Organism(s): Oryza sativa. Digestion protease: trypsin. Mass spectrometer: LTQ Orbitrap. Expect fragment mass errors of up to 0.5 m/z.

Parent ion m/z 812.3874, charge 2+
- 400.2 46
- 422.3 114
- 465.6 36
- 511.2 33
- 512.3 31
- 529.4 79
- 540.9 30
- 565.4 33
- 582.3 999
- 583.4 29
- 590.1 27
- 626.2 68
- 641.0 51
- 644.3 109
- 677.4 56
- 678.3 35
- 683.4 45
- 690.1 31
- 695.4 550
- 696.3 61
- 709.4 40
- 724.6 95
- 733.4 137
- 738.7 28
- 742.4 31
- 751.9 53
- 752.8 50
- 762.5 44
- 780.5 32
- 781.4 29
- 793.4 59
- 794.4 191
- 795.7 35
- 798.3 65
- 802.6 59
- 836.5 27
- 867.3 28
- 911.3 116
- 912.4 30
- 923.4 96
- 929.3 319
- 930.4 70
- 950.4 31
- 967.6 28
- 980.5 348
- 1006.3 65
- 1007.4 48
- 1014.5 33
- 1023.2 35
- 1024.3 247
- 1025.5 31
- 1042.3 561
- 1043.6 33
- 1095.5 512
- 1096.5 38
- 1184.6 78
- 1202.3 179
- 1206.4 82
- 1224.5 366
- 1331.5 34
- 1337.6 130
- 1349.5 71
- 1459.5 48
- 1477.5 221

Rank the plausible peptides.
ASQLEDGDIIC[Carbamidomethyl]FQK [confident]

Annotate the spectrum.
y4 (582.3); b10 (1042.3); y5 (695.4); y9 (1095.5); y10 (1224.5); y8 (980.5); b9 (929.3); b10-18 (1024.3); b13 (1477.5); b11 (1202.3); y12^2 (733.4); y11 (1337.6); b9-18 (911.3); y3 (422.3); b6 (644.3); y7 (923.4); y12-18^2 (724.6); y10-18 (1206.4); b5 (529.4); b11-18 (1184.6); b12 (1349.5); b9 isotope (930.4); b6-18 (626.2); b8-18 (798.3); y5 isotope (696.3); y5-18 (677.4); b13-18 (1459.5); b4 (400.2); b7-18 (683.4); y9 isotope (1096.5); b12-18 (1331.5); b5-18 (511.2); a10 (1014.5); y4 isotope (583.4)

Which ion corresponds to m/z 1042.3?
Peak m/z 1042.3 -> b10: the first 10 residues (ASQLEDGDII), charge 1+.